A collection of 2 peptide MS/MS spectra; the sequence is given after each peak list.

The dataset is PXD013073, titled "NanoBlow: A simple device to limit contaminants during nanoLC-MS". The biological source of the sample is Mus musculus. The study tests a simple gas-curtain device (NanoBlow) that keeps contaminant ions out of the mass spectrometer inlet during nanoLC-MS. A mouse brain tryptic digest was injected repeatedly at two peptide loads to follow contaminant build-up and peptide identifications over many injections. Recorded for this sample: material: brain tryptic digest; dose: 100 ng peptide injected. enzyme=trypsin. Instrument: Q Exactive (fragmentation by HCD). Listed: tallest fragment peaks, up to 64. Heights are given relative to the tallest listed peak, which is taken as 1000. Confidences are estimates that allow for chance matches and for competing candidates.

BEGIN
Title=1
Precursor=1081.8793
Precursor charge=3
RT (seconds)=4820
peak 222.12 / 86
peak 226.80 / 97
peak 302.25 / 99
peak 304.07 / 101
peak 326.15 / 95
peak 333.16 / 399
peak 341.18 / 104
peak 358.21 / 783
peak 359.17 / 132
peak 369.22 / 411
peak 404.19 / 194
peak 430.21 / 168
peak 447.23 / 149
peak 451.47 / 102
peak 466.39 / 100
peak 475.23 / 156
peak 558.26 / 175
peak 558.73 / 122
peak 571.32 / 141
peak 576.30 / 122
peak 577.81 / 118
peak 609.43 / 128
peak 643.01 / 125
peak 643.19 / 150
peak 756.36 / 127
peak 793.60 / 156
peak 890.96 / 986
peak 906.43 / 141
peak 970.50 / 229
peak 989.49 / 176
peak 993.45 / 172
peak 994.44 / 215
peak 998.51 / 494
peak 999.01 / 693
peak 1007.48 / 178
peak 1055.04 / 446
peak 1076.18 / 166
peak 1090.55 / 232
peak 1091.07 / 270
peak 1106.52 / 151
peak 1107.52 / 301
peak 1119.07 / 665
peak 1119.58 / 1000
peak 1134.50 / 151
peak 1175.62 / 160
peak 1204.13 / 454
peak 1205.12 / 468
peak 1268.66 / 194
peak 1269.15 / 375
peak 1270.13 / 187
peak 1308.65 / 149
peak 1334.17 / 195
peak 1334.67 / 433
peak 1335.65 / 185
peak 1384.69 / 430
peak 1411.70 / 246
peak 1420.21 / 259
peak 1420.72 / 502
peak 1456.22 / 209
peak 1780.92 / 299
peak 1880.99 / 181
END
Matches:
1) FGQAATMEGIGAIGGTPPAFNRPAPGAEFAPNK isolated at M+1 (strong, 90%)
Fragment annotation:
  1119.58 y23(2+) iso1
  890.96 y17(2+)
  358.21 y3
  999.01 y20(2+) iso1
  1119.07 y23(2+)
  998.51 y20(2+)
  1204.13 y25(2+)
  1055.04 y21(2+)
  1334.67 b28(2+) iso1
  1384.69 y28(2+)
  333.16 b3
  1780.92 y17
  1420.21 y29(2+)
  1411.70 y29-NH3(2+)
  1090.55 y22(2+)
  1334.17 b28(2+)
  404.19 b4
  1268.66 y26(2+)
  989.49 y20-H2O(2+)
  558.26 b6-H2O
  430.21 int(PAFN)
  1175.62 y24(2+)
  475.23 b5
  447.23 a5
  341.18 y3-NH3

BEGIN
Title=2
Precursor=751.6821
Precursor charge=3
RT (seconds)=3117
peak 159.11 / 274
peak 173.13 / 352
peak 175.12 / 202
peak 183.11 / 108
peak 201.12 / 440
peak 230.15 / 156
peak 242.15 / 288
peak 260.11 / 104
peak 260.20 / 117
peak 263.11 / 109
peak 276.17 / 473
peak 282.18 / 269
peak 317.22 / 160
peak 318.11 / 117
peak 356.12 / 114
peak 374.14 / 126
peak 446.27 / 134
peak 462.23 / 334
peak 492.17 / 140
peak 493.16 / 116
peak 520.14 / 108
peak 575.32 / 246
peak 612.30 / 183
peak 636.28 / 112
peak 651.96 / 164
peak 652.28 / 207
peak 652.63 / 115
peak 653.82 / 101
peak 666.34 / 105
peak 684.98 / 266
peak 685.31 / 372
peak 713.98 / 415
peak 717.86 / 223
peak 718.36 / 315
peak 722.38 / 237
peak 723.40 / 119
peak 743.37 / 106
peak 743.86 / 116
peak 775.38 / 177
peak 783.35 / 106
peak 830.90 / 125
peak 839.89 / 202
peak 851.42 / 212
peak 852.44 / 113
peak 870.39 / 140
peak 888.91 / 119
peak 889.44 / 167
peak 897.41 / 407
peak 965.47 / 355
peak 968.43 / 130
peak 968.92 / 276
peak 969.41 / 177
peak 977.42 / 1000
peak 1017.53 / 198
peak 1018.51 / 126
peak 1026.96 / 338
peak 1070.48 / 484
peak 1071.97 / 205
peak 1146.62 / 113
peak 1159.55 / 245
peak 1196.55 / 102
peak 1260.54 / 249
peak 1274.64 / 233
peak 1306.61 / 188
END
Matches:
1) ISVC(+57.02)DEDKFGHNEFIGETR (very strong, 99%)
Fragment annotation:
  977.42 y16(2+)
  1070.48 y18(2+)
  276.17 y2
  201.12 b2
  713.98 y18(3+)
  897.41 y15(2+)
  685.31 y17(3+) iso1
  965.47 y8
  173.13 a2
  1026.96 y17(2+)
  462.23 y4
  718.36 y12(2+) iso1
  968.92 y16-NH3(2+)
  282.18 b3-H2O
  684.98 y17(3+)
  575.32 y5
  1159.55 y10
  722.38 y6
  717.86 y12(2+)
  851.42 y7
  839.89 y14(2+)
  175.12 y1
  1306.61 y11
  775.38 y13(2+)
  520.14 int(C(+57.02)DED)
  183.11 b2-H2O
  260.11 int(VC(+57.02))
  653.82 y11(2+)